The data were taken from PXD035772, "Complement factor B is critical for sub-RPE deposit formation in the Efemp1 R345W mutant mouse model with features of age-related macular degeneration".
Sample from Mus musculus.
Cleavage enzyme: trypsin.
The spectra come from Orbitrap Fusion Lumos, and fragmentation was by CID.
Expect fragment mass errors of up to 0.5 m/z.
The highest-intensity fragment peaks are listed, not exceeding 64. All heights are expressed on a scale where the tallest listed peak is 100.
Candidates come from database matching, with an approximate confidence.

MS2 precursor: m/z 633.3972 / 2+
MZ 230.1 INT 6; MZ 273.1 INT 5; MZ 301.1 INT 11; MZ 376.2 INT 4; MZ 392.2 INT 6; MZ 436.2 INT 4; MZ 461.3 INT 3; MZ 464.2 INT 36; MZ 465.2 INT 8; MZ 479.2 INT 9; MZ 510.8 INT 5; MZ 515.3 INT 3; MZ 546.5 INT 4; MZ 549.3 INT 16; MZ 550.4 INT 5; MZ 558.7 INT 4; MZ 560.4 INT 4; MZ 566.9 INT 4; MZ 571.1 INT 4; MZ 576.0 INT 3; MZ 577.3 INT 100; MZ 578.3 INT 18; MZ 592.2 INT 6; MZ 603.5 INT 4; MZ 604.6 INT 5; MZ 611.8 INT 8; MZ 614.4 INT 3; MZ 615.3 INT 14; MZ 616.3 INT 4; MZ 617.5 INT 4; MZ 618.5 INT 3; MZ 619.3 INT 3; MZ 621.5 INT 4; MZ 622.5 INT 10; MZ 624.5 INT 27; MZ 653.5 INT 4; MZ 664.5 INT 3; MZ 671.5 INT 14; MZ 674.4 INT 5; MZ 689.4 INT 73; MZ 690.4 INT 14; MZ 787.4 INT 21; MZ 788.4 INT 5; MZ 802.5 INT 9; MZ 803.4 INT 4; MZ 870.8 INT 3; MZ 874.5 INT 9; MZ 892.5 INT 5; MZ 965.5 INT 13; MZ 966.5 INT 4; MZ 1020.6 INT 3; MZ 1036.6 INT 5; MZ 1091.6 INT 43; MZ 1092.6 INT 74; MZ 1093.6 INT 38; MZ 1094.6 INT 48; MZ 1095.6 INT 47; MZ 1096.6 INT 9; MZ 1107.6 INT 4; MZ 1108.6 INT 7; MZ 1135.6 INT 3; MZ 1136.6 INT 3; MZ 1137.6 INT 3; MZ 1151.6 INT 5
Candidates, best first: not identified